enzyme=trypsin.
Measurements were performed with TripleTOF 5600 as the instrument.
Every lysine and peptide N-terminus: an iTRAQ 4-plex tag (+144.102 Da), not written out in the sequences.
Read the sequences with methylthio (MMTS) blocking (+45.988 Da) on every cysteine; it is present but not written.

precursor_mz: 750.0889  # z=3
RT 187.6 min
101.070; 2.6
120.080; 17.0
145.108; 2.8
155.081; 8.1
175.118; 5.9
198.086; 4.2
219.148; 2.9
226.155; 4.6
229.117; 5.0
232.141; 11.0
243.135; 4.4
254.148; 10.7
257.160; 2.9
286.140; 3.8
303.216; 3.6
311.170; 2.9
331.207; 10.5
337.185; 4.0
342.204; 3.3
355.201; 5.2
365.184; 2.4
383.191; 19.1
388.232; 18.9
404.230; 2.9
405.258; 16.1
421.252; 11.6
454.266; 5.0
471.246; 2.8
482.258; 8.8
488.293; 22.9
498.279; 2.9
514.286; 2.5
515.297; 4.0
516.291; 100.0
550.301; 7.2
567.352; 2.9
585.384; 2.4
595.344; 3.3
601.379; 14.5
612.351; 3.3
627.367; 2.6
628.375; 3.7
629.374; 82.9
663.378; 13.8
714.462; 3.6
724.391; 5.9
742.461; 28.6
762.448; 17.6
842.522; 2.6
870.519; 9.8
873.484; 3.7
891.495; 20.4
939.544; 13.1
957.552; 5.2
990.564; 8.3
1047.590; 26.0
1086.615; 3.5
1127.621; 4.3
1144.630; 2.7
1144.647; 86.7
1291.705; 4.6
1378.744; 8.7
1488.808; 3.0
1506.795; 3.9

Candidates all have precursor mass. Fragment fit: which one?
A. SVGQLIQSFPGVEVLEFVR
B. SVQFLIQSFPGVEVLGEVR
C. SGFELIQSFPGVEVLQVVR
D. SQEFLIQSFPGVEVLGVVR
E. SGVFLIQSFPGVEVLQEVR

Answer: A
Tally of matched b and y ions: 20 for A, 6 for B, 3 for C, 2 for D and 3 for E.

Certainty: 0.99
Matched peaks: 175.118 -> y1, 421.252 -> y3, 550.301 -> y4, 663.378 -> y5, 762.448 -> y6, 891.495 -> y7, 990.564 -> y8, 1047.590 -> y9, 1144.630 -> y10, 1291.705 -> y11, 1378.744 -> y12, 1506.795 -> y13, 232.141 -> b1, 331.207 -> b2, 388.232 -> b3, 516.291 -> b4, 629.374 -> b5, 742.461 -> b6, 870.519 -> b7, 957.552 -> b8, 257.160 -> y2-NH3, 404.230 -> y3-NH3, 873.484 -> y7-H2O, 515.297 -> y9-H2O(2+), 1127.621 -> y10-NH3, 1488.808 -> y13-H2O, 498.279 -> b4-H2O, 612.351 -> b5-NH3, 939.544 -> b8-H2O, 1086.615 -> b9-H2O, 303.216 -> a2, 488.293 -> a4, 601.379 -> a5, 714.462 -> a6, 842.522 -> a7, 155.081 -> int PG, 229.117 -> int VE, 243.135 -> int LE, 254.148 -> int PGV, 286.140 -> int GVE, 342.204 -> int EVL, 383.191 -> int PGVE, 471.246 -> int EVLE, 482.258 -> int PGVEV, 595.344 -> int PGVEVL, 101.070 -> immonium Q, 120.080 -> immonium F, 145.108 -> tag ion